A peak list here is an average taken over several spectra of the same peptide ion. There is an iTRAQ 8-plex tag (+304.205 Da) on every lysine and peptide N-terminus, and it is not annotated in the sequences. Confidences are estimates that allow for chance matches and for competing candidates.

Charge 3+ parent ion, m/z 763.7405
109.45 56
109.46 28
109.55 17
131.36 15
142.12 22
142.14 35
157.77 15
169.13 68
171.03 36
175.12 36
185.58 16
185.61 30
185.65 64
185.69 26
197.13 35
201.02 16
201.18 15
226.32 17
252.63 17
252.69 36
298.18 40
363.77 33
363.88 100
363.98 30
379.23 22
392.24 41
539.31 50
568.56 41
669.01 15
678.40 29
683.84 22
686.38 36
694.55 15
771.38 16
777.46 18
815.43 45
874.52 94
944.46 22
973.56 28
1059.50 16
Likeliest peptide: SFFEEDGTVVPVTVVGFR
Confidence: 99%
Modified residues: only the fixed ones
Molecular formula: C99[13C]7H161N24[15N]O31
Theoretical neutral mass: 2288.1996 Da
Matched intensity: 33%
Species: Arabidopsis thaliana
Order not fixed by the main ion series: G7-V10, T13-F17
Assigned peaks:
109.45 56 none
109.46 28 none
109.55 17 none
131.36 15 none
142.12 22 none
142.14 35 none
157.77 15 none
169.13 68 none
171.03 36 none
175.12 36 y1+
185.58 16 none
185.61 30 none
185.65 64 none
185.69 26 none
197.13 35 none
201.02 16 none
201.18 15 none
226.32 17 none
252.63 17 none
252.69 36 none
298.18 40 int PVT
363.77 33 none
363.88 100 none
363.98 30 none
379.23 22 none
392.24 41 b1+
539.31 50 b2+
568.56 41 none
669.01 15 none
678.40 29 y6+
683.84 22 none
686.38 36 b3+
694.55 15 none
771.38 16 none
777.46 18 y7+
815.43 45 b4+
874.52 94 y8+
944.46 22 b5+
973.56 28 none
1059.50 16 b6+

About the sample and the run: Taxonomy: Arabidopsis thaliana. Fragmentation was carried out by HCD.